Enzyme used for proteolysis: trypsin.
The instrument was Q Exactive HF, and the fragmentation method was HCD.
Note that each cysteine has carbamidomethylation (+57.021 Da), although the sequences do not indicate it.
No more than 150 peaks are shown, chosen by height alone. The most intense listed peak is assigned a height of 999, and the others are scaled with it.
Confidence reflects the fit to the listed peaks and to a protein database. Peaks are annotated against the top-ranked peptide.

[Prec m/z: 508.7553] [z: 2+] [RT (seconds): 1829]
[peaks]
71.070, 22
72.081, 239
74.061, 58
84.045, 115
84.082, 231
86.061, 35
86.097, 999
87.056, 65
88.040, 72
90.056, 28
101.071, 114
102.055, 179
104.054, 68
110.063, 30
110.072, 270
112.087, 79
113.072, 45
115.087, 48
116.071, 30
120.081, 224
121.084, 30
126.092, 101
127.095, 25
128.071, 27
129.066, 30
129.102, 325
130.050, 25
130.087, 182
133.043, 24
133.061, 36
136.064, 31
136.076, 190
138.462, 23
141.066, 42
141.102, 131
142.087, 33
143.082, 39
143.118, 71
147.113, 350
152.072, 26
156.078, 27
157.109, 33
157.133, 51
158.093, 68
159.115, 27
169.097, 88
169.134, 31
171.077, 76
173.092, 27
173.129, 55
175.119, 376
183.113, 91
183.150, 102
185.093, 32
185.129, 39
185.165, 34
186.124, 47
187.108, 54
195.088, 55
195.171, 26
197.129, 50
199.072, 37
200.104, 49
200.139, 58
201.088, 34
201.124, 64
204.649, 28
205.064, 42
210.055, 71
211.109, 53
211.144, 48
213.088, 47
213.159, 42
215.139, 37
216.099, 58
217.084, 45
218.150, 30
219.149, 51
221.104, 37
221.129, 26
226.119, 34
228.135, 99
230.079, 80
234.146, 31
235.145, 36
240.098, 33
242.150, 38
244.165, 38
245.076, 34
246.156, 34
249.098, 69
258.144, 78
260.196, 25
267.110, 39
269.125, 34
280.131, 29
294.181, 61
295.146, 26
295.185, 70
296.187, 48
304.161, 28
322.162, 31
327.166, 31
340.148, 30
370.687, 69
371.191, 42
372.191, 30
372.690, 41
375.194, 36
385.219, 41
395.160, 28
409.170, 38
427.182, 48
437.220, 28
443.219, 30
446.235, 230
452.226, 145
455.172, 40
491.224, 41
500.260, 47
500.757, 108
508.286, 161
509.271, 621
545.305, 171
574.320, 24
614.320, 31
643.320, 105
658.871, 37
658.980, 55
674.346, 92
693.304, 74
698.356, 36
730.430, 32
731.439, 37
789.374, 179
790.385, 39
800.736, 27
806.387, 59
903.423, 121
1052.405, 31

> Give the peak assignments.
y1: 175.12
y2: 304.16
y3: 375.19
y4: 446.24
y5: 545.31
y6: 674.35
y7: 789.37
y8: 903.42
b2: 228.14
y1-H2O: 157.11
y1-NH3: 158.09
b2-NH3: 211.11
b4-NH3: 455.17
a2: 200.14
internal-VAA: 242.15
internal-EVAA: 371.19
imm(V): 72.08
imm(E-H2O): 84.05
imm(L/I): 86.10
imm(N): 87.06
imm(D): 88.04
imm(E): 102.06
imm(R-NH3): 112.09

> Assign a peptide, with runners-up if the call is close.
LNDEVAAER
Posterior probability: 99%

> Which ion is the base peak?
m/z 86.097 = imm(L/I); the immonium ion of leucine or isoleucine.

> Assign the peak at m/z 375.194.
Identity of m/z 375.194: y3 - the last 3 residues (AER), charge 1+.

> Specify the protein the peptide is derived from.
Uncharacterized protein (CELE_Y87G2A.1, Q9U1Q6, Caenorhabditis elegans), residues 458 to 466.

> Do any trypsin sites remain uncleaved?
Count: 0.